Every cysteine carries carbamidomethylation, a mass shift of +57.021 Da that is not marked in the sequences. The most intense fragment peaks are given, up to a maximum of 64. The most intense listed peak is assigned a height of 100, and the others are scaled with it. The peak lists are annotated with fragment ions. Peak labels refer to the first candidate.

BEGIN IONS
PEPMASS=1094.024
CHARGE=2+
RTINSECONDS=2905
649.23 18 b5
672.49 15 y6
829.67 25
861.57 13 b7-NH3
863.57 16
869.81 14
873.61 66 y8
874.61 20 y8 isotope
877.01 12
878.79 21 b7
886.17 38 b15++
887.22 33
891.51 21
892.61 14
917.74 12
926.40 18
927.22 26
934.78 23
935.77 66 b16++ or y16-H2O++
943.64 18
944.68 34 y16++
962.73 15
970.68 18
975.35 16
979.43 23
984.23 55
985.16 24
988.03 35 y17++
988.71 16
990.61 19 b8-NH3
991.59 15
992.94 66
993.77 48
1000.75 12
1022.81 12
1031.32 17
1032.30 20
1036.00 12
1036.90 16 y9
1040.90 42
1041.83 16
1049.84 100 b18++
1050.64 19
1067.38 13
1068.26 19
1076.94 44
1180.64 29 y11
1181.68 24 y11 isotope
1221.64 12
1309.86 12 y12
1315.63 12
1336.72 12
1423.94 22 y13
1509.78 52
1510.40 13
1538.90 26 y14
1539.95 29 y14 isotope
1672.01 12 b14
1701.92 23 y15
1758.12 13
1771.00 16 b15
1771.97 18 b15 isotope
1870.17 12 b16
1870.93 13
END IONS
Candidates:
* VISWYDNESGYSNRVVDLA | 99%
Calculated monoisotopic mass: 2186.0280 Da; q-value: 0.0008; Protein: Glyceraldehyde-3-phosphate dehydrogenase 1 (gapA, P09124); Location: 309-327; Protein's organism: Bacillus subtilis; Observed mass: 2186.033 Da

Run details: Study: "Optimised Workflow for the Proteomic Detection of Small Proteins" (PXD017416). The sample material stems from Bacillus subtilis subsp. subtilis str. 168. Conditions of this sample: strain: 168 trp+; material: cells (intracellular proteins); extract: Lys-C digest; method: LTQ Orbitrap Elite, CID. Fragmentation used: CID. Fragments were measured at unit resolution, so match them within 0.5 m/z.